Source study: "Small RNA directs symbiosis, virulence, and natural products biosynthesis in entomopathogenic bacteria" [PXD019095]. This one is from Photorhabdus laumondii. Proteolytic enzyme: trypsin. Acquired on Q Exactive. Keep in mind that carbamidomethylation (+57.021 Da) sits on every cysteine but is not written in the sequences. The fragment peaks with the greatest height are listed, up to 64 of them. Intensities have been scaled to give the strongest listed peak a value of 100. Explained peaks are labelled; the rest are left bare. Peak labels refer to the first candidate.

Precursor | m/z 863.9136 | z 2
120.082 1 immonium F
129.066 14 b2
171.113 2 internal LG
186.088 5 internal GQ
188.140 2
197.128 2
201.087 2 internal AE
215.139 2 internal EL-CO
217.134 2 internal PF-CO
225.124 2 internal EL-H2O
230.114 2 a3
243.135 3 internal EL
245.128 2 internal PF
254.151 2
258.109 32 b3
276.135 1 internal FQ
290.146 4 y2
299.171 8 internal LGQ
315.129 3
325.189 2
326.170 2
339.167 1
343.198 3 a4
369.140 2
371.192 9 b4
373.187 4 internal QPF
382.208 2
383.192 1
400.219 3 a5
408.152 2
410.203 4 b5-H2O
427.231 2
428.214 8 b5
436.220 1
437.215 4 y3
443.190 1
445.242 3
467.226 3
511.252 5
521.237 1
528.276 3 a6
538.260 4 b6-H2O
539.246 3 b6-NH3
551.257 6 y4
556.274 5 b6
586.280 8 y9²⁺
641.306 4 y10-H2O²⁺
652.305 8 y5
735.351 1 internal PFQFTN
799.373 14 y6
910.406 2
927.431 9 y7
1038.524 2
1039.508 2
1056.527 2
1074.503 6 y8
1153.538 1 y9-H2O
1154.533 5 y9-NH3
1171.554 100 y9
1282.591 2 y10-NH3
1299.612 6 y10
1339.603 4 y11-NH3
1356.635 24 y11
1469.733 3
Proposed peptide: GAELGQPFQFTNFRD (0.99)
Mods: none | Molecular formula: C78H111N21O24 | Bond coverage: 12 of 14 | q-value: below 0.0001 | Protein match: Nucleotide-binding protein plu3881 (plu3881, Q7N0K1) | Residues: 149-163 | Measured neutral mass: 1725.813 Da | Residues the ladder does not order: G1-A2, R14-D15